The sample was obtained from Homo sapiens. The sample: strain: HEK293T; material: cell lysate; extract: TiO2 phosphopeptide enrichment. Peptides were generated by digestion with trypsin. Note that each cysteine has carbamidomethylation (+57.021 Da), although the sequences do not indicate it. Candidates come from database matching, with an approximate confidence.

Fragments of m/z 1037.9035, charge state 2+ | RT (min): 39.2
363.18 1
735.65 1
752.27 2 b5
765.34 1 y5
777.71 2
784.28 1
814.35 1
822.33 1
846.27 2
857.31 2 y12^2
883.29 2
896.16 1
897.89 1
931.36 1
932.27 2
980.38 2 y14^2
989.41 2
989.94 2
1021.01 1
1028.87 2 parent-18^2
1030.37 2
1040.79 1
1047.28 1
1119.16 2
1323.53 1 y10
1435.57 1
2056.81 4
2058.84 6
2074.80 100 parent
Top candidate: DVFFY(+79.97)QADDEHY(+79.97)IPR
Posterior probability: 90%
Modified residues: phosphorylation on Y5 and phosphorylation on Y12
Calculated monoisotopic mass: 2073.7911 Da
Error: +0.7 ppm
Intensity explained: 74%
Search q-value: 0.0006